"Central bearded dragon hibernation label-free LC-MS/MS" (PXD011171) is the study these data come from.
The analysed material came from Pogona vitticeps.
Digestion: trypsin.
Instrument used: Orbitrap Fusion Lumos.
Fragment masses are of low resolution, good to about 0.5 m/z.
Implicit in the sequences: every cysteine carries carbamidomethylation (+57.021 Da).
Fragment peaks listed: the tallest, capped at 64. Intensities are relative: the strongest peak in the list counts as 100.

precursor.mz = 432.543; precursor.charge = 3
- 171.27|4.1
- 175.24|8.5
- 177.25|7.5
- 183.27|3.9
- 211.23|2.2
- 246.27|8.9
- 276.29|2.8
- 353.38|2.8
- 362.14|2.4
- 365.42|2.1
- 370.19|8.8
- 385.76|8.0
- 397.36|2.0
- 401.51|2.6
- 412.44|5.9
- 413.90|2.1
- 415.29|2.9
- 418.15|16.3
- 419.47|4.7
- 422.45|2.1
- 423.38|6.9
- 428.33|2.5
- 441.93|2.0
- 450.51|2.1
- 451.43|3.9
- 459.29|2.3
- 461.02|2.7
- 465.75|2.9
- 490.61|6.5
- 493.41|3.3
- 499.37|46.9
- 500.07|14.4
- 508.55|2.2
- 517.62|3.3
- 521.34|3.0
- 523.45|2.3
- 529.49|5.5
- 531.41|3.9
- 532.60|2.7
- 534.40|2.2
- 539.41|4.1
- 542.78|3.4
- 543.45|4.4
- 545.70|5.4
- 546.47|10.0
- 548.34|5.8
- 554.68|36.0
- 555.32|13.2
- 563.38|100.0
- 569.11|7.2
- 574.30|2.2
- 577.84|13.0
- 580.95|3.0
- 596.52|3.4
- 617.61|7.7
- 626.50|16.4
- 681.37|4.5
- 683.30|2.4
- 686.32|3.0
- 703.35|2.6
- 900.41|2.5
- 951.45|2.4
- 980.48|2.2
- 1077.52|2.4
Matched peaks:
y1 +R: 175.24
y2 +T: 276.29
y3 +F: 423.38
y5 +EE: 681.37
y6(2+) +R: 419.47
y7(2+) +C: 499.37
y8(2+) +Q: 563.38
b2 +GL: 171.27
b4 +QC: 459.29
y4-18: 534.40
y8-18(3+): 370.19
Candidates, best first:
1. GLQCREEFTR [0.99]
PTMs: only the fixed ones; Calculated monoisotopic mass: 1294.6088 Da; Intensity explained: 40%; Backbone bonds with an ion: 7 of 9; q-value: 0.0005; Species: Pogona vitticeps; Measured neutral mass: 1294.607 Da; Residues the ladder does not order: G1-L2